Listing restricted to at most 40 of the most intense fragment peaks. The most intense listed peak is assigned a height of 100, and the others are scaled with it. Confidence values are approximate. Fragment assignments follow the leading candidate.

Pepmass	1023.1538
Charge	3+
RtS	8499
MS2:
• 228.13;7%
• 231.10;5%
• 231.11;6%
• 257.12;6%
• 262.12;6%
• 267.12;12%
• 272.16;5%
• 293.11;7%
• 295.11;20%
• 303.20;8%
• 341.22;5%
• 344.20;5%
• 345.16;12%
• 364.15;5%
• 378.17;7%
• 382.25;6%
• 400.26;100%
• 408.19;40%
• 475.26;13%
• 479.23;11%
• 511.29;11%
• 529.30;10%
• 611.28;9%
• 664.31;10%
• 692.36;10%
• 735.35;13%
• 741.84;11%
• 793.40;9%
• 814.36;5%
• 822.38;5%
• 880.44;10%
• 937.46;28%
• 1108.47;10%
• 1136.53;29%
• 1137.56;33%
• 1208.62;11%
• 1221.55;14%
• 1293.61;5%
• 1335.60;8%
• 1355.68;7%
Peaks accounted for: int. NI = 228.13, int. TE = 231.10, b2-CH4SO = 231.11, int. AGQ = 257.12, int. NF = 262.12, a2 = 267.12, int. AIS = 272.16, int. YE = 293.11, b2 = 295.11, y3 = 303.20, b3-CH4SO = 344.20, int. FTE = 378.17, y4-H2O = 382.25, y4 = 400.26, b3 = 408.19, b4 = 479.23, y5-H2O = 511.29, y5 = 529.30, b6 = 664.31, y6 = 692.36, b7 = 735.35, y7 = 793.40, b8 = 822.38, y8 = 880.44, y9 = 937.46, b11 = 1108.47, y12 = 1208.62, b12 = 1221.55, b13 = 1335.60, y13 = 1355.68
Rank 1: M[Oxidation]FIAGQASGDNINFTEFAISGSTYEPVGK
Assignment confidence: 99%
Not ruled out: none
Formula: C136H203N33O46S
Theoretical neutral mass: 3066.4281 Da
Mass error: +3.7 ppm
Bond coverage: 18 of 28
Protein: Calcium-transporting ATPase (sca-1, G5EEK8)
Residues whose order the peaks leave open: M1-F2, G5-Q6, G9-N11, F14-E16, A18-S20, V27-K29

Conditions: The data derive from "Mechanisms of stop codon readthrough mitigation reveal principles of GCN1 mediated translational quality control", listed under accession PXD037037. Species listed for the study: Caenorhabditis elegans and Homo sapiens. The proteins underwent trypsin digestion. Instrument: Q Exactive HF (fragmentation by HCD).